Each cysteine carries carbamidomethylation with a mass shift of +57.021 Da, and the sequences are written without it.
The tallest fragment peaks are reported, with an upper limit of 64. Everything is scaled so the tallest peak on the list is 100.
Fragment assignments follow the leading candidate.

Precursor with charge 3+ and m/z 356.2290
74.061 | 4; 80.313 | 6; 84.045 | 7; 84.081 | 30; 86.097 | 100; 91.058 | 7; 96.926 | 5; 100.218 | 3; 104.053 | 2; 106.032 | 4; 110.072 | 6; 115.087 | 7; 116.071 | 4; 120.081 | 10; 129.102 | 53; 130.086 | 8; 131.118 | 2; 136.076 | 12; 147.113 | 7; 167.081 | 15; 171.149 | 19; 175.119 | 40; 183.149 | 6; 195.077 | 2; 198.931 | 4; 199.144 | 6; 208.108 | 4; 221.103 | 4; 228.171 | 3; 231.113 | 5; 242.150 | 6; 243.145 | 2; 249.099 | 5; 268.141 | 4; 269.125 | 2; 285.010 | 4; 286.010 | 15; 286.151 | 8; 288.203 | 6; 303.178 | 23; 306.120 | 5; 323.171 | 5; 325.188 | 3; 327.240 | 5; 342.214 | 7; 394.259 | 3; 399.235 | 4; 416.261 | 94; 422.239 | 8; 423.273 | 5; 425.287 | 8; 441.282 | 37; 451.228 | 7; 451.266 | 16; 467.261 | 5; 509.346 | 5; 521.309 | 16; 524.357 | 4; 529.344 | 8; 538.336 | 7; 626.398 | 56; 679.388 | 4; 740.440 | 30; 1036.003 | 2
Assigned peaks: [(175.119, "y1 +R"), (303.178, "y2 +Q"), (416.261, "y3 +I"), (529.344, "y4 +L"), (626.398, "y5 +P"), (740.440, "y6 +N"), (199.144, "b2 +VV"), (327.240, "b3 +K"), (441.282, "b4 +N"), (538.336, "b5 +P"), (286.151, "y2-NH3"), (399.235, "y3-NH3"), (423.273, "b4-H2O"), (521.309, "b5-NH3"), (171.149, "a2"), (228.171, "int VK"), (242.150, "int IQ"), (243.145, "int KN"), (325.188, "int NPL"), (342.214, "int VKN"), (84.045, "imm Q-NH3"), (84.081, "imm K-NH3"), (86.097, "imm L/I")]
Best match: VVKNPLIQR, 99%
Elemental formula: C48H87N15O12 | Calculated monoisotopic mass: 1065.6659 Da | Precursor error: -0.6 ppm | Bond coverage: 7 of 8 | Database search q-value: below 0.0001 | Protein: 60S ribosomal protein L7a (A0A3Q0KV34) | Position in protein: 51-59 | Observed mass: 1065.665 Da | Order not shown by the fragments: none

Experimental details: The sample was obtained from Schistosoma mansoni. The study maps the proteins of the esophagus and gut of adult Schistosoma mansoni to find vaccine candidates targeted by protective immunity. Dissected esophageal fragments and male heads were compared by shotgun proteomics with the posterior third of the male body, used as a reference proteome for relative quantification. Sample conditions: material: esophageal fragment; time: adult, 45 days after mouse infection. The enzyme used for digestion was trypsin.